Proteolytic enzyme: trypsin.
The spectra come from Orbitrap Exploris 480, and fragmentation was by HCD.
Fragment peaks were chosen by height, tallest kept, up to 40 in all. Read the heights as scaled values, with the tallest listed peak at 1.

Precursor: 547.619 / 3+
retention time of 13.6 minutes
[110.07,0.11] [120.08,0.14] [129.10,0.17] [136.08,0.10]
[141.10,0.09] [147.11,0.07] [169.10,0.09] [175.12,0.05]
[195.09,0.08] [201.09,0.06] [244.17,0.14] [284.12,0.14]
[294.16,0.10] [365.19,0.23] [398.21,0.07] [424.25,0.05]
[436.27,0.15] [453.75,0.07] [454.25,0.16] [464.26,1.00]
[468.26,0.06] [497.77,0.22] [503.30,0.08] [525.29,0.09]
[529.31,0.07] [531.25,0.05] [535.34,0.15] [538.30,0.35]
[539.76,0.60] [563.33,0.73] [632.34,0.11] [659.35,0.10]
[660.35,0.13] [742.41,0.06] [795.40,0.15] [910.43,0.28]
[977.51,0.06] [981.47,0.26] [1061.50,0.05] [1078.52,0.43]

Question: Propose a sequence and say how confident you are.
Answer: HGVAVVPADYENNKK (very strong, 99%)

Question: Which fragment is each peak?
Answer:
ion	m/z
y1	147.11
y4	503.30
y5	632.34
y6	795.40
y6^2+	398.21
y7	910.43
y8	981.47
y9	1078.52
y9^2+	539.76
b2	195.09
b3	294.16
b4	365.19
b5	464.26
b6	563.33
y1-H2O	129.10
y9-NH3^2+	531.25
a5	436.27
a6	535.34
int PA-CO	141.10
int PA	169.10
int PAD	284.12
immonium H	110.07
immonium Y	136.08